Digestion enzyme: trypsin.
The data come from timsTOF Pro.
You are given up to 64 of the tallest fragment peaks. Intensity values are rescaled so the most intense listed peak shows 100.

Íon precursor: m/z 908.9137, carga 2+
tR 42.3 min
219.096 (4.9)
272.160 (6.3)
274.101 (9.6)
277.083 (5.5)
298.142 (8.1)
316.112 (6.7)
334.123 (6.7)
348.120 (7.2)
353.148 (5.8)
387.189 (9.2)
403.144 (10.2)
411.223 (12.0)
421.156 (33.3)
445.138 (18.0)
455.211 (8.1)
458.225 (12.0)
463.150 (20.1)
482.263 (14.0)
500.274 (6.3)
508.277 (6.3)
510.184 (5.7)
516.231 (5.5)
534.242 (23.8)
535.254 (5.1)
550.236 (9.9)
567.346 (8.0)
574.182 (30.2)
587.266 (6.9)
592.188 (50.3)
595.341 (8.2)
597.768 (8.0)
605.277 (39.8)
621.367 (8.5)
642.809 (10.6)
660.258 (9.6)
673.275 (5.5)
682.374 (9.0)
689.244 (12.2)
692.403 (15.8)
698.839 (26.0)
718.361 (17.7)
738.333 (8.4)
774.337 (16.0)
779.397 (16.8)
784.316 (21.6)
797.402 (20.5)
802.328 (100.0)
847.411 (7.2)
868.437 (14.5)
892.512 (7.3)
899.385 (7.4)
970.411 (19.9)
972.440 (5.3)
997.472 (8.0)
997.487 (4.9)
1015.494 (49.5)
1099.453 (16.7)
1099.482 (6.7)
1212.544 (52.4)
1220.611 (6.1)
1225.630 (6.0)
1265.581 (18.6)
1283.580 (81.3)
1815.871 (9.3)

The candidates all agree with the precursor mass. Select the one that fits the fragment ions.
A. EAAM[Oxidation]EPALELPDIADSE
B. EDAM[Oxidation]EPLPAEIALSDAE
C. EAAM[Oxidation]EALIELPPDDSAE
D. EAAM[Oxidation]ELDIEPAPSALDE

Result: B, EDAM[Oxidation]EPLPAEIALSDAE. A count of matched b and y ions gives 3 for A, 19 for B, 2 for C and 2 for D.

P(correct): 99%
Assigned peaks: y2 219.096; y3 334.123; y4 421.156; y5 534.242; y6 605.277; y7 718.361; y8 847.411; y10 1015.494; y12 1225.630; b3 316.112; b4 463.150; b5 592.188; b6 689.244; b7 802.328; b8 899.385; b9 970.411; b10 1099.453; b11 1212.544; b12 1283.580; y4-H2O 403.144; y5-H2O 516.231; y6-H2O 587.266; y10-H2O 997.487; b4-H2O 445.138; b5-H2O 574.182; b7-CH4SO 738.333; b7-H2O 784.316; b12-H2O 1265.581; a7 774.337; internal ALS 272.160; internal SDA 274.101; internal M[Oxidation]E 277.083; internal PAE 298.142; internal AM[Oxidation]E 348.120; internal ALSD 387.189; internal LPAE 411.223; internal PAEIA 482.263; internal PLPAE 508.277; internal PAEIAL 595.341